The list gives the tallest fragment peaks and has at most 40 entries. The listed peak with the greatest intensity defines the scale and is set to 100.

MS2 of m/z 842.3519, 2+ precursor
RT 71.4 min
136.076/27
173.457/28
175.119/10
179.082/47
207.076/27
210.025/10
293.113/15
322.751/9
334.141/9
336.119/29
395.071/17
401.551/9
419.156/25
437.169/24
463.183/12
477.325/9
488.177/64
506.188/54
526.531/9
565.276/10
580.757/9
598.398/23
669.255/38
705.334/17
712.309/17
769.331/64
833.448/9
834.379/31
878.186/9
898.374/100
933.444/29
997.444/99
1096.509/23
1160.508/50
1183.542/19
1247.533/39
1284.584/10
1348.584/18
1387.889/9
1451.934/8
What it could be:
1) (carb)-YETSYVEGM(ox)QFDR, good, 90%
Modified residues: carbamylation on the N-terminus and oxidation on M9
Formula: C72H102N18O27S
Bonds covered: 10 of 12
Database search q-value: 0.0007
Protein: Chaperonin GroEL (groEL, Q3ZYW8)
Protein positions: 183-195
Precursor neutral mass: 1682.689 Da
Ion assignments: y1 175.12, y4 565.28, y5 712.31, y6 769.33, y7 898.37, y8 997.44, y9 1160.51, y9++ 580.76, y10 1247.53, y11 1348.58, b1 207.08, b2 336.12, b3 437.17, y6-CH4SO 705.33, y7-CH4SO 834.38, y8-CH4SO 933.44, y9-CH4SO 1096.51, y10-CH4SO 1183.54, y11-CH4SO 1284.58, b3-H2O 419.16, b4-H2O 506.19, b5-H2O 669.26, a1 179.08, imm Y 136.08

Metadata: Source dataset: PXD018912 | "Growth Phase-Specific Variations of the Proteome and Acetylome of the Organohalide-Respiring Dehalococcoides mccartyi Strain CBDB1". organism=Dehalococcoides mccartyi CBDB1. Recorded for this sample: strain: CBDB1; material: cells; medium: carbonate-buffered synthetic medium with acetate, hydrogen and 1,2,3-trichlorobenzene. Proteins were cut into peptides with trypsin.